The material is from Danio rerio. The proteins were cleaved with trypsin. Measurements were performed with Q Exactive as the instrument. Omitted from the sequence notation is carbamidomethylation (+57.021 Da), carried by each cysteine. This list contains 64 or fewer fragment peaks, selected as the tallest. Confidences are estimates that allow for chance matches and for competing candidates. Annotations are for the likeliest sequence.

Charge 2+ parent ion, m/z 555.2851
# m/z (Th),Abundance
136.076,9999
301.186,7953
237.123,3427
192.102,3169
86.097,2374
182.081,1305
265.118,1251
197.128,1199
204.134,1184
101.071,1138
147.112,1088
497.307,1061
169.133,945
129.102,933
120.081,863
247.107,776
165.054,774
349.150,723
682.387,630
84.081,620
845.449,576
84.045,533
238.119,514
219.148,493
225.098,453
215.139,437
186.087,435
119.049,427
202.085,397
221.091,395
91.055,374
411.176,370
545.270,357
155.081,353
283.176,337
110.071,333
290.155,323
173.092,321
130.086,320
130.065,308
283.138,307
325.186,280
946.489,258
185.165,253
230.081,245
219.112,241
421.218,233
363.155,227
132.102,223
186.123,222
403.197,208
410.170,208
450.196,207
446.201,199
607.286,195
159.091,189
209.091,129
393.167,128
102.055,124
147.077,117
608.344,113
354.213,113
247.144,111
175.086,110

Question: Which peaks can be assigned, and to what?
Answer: immonium Q-NH3 (84.045) | immonium K-NH3 (84.081) | immonium Q (101.071) | y(1)-H2O (129.102) | y(1)-NH3 (130.086) | immonium Y (136.076) | y(1) (147.112) | int. PG (155.081) | int. PV-CO (169.133) | int. GQ (186.087) | y(2)-H2O (186.123) | int. PV (197.128) | y(2) (204.134) | int. YG (221.091) | a(2) (237.123) | b(2)-H2O (247.107) | b(2) (265.118) | int. GQP (283.138) | y(3)-H2O (283.176) | y(3) (301.186) | int. QPV (325.186) | int. YGQ (349.150) | b(3)-H2O (410.170) | int. YGQP (446.201) | int. TYGQ (450.196) | y(5) (497.307) | y(6)-NH3 (608.344) | y(7) (682.387) | y(8) (845.449) | y(9) (946.489)

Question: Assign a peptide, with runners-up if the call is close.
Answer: YTYGQPVPGK
Posterior probability: 99%

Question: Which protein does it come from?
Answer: Alpha-2-macroglobulin-like isoform X1 (a2m2f, A0A8M1PZW5), residues 258 to 267; the same sequence is also encoded elsewhere (other genes: 3).

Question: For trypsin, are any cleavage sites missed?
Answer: Zero.

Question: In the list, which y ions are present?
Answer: y1, y2, y3, y5, y7, y8 and y9.

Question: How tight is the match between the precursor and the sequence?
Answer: Since the calculated m/z is 555.2849, the error works out to +0.3 ppm.